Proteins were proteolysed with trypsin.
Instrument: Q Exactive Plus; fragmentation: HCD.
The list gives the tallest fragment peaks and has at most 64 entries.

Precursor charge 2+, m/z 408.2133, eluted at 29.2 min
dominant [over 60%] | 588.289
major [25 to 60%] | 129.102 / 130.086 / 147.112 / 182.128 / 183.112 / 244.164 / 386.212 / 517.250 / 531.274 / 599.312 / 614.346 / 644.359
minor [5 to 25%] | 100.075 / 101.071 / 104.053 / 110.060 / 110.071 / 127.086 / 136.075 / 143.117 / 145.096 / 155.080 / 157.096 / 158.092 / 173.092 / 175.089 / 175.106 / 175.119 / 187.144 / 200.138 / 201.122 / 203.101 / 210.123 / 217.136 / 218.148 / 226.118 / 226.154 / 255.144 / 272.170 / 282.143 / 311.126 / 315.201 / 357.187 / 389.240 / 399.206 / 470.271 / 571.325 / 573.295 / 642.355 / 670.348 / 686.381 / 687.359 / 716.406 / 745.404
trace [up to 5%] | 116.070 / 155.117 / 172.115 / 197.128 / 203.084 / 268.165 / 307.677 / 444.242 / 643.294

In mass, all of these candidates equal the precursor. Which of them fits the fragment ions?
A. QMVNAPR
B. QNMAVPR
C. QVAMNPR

Which one? C, QVAMNPR. How many b and y ions match? 3 for A, 3 for B and 6 for C.

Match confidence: 0.99
Annotated peaks: 101.071 -> a1; 104.053 -> Imm-M; 158.092 -> y1-NH3; 175.119 -> y1; 200.138 -> a2; 210.123 -> b2-H2O; 255.144 -> y2-NH3; 272.170 -> y2; 282.143 -> b3-NH3; 386.212 -> y3; 399.206 -> parent-H2O++; 517.250 -> y4; 588.289 -> y5; 687.359 -> y6